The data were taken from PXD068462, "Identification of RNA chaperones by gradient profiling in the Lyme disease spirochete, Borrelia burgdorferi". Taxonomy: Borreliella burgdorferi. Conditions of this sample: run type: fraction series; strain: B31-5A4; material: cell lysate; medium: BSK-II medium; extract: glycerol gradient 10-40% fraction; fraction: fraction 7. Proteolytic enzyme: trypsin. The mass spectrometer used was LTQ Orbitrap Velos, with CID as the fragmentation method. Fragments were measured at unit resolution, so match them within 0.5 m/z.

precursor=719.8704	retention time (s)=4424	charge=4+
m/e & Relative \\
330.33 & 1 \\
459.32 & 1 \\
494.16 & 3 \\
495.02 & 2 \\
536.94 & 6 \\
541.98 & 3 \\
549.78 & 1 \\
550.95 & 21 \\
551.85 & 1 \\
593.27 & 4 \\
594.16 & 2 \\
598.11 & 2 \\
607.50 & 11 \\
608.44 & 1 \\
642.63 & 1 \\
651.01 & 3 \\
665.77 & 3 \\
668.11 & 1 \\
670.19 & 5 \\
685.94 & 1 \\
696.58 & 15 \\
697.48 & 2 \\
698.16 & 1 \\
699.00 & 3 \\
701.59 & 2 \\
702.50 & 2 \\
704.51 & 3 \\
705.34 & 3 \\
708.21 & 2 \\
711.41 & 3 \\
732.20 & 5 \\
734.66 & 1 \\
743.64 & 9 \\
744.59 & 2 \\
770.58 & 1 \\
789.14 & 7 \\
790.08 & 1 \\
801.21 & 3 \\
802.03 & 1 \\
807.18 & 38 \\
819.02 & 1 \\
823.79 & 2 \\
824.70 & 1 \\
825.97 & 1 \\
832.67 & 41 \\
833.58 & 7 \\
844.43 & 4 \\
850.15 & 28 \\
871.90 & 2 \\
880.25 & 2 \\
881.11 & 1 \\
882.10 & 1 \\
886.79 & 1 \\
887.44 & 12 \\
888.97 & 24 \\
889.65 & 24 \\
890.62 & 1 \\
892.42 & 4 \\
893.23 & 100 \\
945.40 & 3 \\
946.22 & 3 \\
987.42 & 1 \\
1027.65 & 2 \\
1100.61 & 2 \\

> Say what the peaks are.
- b_8(2+), 494.16
- b_9(2+), 550.95
- y_16(3+), 593.27
- b_10(2+), 607.50
- b_11(2+), 651.01
- y_12(2+), 696.58
- b_12-H2O(2+), 699.00
- y_13(2+), 732.20
- b_13(2+), 743.64
- y_14(2+), 789.14
- y_21(3+), 807.18
- y_15(2+), 832.67
- y_22(3+), 850.15
- y_16(2+), 888.97
- y_23(3+), 893.23
- y_17(2+), 945.40

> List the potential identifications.
SLEEPM(ox)RQIISNAGFEGSIYIHQIK
Conf.: confident, 98%

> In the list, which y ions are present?
y12, y13, y14, y15, y16, y17, y21, y22 and y23.

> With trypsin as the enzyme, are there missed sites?
After R7; 1 in total.

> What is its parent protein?
Chaperonin GroEL (groEL, P0C923), residues 446 to 470.

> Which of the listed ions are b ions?
b8, b9, b10, b11 and b13.